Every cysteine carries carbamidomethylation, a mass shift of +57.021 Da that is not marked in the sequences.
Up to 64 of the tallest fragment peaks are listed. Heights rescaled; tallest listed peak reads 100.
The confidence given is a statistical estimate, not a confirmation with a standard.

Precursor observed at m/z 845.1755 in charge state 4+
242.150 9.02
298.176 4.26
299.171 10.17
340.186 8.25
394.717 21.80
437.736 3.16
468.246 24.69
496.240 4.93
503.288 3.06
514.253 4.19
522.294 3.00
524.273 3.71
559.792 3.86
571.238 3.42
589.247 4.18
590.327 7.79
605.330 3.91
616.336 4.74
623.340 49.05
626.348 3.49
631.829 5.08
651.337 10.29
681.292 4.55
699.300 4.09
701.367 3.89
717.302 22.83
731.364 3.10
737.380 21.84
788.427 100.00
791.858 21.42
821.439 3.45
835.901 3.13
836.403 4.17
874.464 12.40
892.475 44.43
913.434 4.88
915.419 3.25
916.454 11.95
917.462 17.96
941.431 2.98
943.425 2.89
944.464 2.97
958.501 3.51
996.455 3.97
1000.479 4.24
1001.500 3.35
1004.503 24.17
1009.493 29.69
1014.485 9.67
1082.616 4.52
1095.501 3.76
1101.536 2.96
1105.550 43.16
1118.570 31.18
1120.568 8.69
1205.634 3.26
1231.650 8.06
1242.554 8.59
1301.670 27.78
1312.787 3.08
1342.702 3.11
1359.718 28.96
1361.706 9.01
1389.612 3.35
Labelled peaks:
503.29 y4
590.33 y5
788.43 y7
394.72 y7^2+
917.46 y8
1004.50 y9
1105.55 y10
1301.67 y12
651.34 y12^2+
1009.49 y19^2+
524.27 b5
623.34 b6
821.44 b8
892.48 b9
1118.57 b11
1231.65 b12
1359.72 b13
1000.48 y19-18^2+
605.33 b6-18
874.46 b9-18
1342.70 b13-17
242.15 internal LQ
298.18 internal VPT
340.19 internal PEL
468.25 internal PELQ
496.24 internal PTAPE
514.25 internal PVTSE
522.29 internal PEPVV
589.25 internal PSTSTD
Potential peptides:
- TPEPVVPTAPELQPSTSTDQPVTSEPTSQVTR with an M+1 precursor | highly likely, 90%
Monoisotopic mass: 3375.6682 Da; Intensity explained: 71%; Source protein: Mediator of DNA damage checkpoint protein 1 (MDC1, Q14676); Location: 1157-1188; Species: Homo sapiens; Residues whose order the peaks leave open: T1-V5, P7-T8, P10-E11, P14-Q20, P21-V22, P26-T27, Q29-R32

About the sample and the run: The sample is from Homo sapiens. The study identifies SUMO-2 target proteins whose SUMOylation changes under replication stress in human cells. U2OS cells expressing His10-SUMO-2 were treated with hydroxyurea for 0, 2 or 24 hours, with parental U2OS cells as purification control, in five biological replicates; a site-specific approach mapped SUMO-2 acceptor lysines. Sample details: strain: U2OS; treatment: hydroxyurea; time: 2 h; extract: His10-SUMO-2 conjugate purification (denaturing). The enzyme used for digestion was trypsin. These are HCD spectra.